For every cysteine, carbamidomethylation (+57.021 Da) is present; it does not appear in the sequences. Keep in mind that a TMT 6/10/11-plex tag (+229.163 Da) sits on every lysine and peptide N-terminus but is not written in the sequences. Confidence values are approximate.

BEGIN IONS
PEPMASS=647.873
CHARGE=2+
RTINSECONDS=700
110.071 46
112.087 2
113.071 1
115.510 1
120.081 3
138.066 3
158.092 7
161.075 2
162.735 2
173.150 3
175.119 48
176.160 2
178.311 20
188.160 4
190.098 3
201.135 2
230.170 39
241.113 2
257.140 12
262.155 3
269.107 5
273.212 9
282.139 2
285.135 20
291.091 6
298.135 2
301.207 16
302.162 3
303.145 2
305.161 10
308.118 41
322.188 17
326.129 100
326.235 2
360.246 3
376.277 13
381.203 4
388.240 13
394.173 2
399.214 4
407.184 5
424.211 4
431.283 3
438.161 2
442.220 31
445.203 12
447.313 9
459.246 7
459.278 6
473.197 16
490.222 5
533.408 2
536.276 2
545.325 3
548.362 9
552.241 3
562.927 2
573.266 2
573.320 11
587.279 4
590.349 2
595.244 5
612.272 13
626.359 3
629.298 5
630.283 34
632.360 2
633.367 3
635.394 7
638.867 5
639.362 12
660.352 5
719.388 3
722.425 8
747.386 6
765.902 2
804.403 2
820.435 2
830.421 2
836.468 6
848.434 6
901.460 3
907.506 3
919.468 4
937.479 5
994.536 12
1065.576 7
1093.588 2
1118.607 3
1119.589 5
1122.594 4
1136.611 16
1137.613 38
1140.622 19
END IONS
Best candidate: ASANSSTAK
Confidence: high, 99%
Other possibilities: none
Modifications: only the fixed ones
Theoretical neutral mass: 1293.7294 Da
Backbone bonds with an ion: 8 of 8
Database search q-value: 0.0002
Observed mass: 1293.731 Da
Stretches of unproven order: none
Peak identities:
230.170: tag ion
273.212: a1
301.207: b1
360.246: a2
376.277: y1
388.240: b2
431.283: a3
447.313: y2
459.278: b3
545.325: a4
548.362: y3
573.320: b4
632.360: a5
635.394: y4
638.867: p-H2O++
639.362: p-NH3++
660.352: b5
719.388: a6
722.425: y5
747.386: b6
820.435: a7
830.421: b7-H2O
836.468: y6
848.434: b7
901.460: b8-H2O
907.506: y7
919.468: b8
994.536: y8

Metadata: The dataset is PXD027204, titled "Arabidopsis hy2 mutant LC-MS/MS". The sample derives from Arabidopsis thaliana. The sample: strain: Col-4; material: seedlings; genotype: wild type; medium: half-strength Murashige and Skoog, 1% sucrose, agar; fraction: 5. Cleaved with trypsin. Which instrument and fragmentation? Orbitrap Fusion Lumos and HCD.